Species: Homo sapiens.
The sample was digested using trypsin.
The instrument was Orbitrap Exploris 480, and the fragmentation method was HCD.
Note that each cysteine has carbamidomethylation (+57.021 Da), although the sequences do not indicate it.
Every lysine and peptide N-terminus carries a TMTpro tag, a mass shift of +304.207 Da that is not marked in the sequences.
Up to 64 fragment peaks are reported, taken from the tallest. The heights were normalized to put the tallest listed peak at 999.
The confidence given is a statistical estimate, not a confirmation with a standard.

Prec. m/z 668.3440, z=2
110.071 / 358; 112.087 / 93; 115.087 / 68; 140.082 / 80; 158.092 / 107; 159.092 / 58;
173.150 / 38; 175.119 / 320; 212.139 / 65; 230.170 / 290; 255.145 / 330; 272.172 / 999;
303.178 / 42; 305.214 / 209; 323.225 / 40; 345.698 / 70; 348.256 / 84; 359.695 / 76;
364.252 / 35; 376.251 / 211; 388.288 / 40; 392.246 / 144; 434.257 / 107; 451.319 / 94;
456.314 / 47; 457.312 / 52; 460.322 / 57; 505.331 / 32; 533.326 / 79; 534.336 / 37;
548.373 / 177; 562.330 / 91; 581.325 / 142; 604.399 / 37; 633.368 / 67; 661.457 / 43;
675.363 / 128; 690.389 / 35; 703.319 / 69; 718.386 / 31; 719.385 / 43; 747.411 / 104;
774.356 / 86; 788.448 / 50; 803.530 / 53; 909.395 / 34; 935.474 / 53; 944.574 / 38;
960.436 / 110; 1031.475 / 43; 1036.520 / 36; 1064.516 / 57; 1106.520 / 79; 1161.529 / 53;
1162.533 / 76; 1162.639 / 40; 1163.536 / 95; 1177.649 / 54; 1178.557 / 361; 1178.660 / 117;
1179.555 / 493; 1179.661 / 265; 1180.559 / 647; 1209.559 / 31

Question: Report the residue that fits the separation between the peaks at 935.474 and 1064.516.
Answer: The gap is 129.042, which matches glutamate (E), residue mass 129.043.

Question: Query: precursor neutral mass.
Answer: The value is 1334.673 Da, the product of (m/z − 1.00728) and 2.

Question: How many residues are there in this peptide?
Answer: 10 residues long.

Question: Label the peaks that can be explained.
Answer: [(112.087, "imm R-17"), (158.092, "y1-17"), (159.092, "imm W"), (175.119, "y1"), (255.145, "y2-17"), (272.172, "y2"), (305.214, "tag ion"), (348.256, "a1"), (376.251, "b1"), (534.336, "a2"), (562.330, "b2"), (633.368, "b3"), (690.389, "b4"), (703.319, "y7"), (747.411, "b5"), (774.356, "y8"), (935.474, "b7"), (960.436, "y9"), (1036.520, "a8"), (1064.516, "b8")]

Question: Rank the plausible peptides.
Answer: AWAGGMGEPR
Posterior probability: 0.99
Other candidates: none close

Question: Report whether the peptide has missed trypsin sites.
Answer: None.

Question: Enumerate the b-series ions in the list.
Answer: b1, b2, b3, b4, b5, b7 and b8.

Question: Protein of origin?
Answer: Probable N-acetyltransferase 14 (NAT14, Q8WUY8), residues 153 to 162.

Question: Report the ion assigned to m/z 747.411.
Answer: The peak at m/z 747.411 is the ion b5, which here means the first 5 residues (AWAGG), charge 1+.